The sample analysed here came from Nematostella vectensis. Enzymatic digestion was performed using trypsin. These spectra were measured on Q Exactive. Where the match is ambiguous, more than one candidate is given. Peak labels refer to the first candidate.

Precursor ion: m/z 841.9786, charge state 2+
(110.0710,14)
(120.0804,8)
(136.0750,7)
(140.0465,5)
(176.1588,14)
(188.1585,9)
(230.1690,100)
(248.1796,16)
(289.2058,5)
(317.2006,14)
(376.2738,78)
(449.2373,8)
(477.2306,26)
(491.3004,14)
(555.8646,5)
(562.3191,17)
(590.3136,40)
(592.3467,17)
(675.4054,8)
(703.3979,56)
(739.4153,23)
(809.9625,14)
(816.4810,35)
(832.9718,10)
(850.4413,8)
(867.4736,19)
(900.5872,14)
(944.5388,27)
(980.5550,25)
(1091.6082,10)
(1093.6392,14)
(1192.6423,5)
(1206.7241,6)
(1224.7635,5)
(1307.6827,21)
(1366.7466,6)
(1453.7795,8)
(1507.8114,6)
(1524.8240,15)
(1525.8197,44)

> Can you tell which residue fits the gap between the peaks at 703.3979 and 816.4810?
The observed gap, 113.0831, agrees with the residue mass of leucine or isoleucine (L/I), 113.0841.

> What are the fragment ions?
imm(F) = 120.0804, tag ion = 230.1690, a1 = 289.2058, b1 = 317.2006, y1 = 376.2738, a2 = 449.2373, b2 = 477.2306, y2 = 491.3004, a3 = 562.3191, b3 = 590.3136, y3 = 592.3467, a4 = 675.4054, b4 = 703.3979, y4 = 739.4153, b5 = 816.4810, prec-H2O²⁺ = 832.9718, y5-NH3 = 850.4413, y5 = 867.4736, b6 = 944.5388, y6 = 980.5550, b7 = 1091.6082, y7 = 1093.6392, y8 = 1206.7241, b9 = 1307.6827, y9 = 1366.7466

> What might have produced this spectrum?
#1 [TMT6plex]-SC[Carbamidomethyl]LLLQFTDK[TMT6plex] (0.99)

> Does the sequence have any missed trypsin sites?
Count: 0.

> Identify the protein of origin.
Ras-related protein Rab-2 (NEMVEDRAFT_v1g189983, A7SHU3), residues 20 to 29.